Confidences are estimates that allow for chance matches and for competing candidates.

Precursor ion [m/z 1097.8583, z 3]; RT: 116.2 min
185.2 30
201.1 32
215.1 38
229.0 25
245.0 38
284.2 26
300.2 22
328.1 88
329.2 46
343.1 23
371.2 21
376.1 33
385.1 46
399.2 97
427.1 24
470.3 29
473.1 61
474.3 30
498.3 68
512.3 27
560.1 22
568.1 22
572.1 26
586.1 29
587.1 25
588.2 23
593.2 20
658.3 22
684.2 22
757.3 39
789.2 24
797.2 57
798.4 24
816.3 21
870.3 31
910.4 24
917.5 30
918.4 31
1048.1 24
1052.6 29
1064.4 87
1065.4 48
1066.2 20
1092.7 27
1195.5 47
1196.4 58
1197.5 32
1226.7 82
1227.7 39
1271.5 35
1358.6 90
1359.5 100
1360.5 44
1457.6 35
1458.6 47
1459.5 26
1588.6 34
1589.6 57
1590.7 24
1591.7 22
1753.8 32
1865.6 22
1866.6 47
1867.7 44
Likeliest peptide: VDIVAINDPFIDLNYMVYMFQ(-nh3)YDSTHGK
ID confidence: 25%
Annotation:
- b2, 215.1
- a3, 300.2
- b3, 328.1
- b4, 427.1
- a5, 470.3
- b5, 498.3
- y7-H2O, 789.2
- b16 2+, 917.5
- y8, 918.4
- y17 2+, 1048.1
- y9, 1065.4
- y9 isotope, 1066.2
- y10, 1196.4
- y10 isotope, 1197.5
- y20 2+, 1226.7
- y11, 1359.5
- y11 isotope, 1360.5
- y12, 1458.6
- y12 isotope, 1459.5
- y13, 1589.6
- y13 isotope, 1590.7
- y15, 1866.6
- y15 isotope, 1867.7

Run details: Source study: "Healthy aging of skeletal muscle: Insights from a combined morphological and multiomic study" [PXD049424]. Sample species: Homo sapiens. Proteins were subjected to digestion with trypsin. MS2 spectra: HCD, acquired on Orbitrap Fusion Lumos. MS2 resolution: low (0.5 m/z tolerance).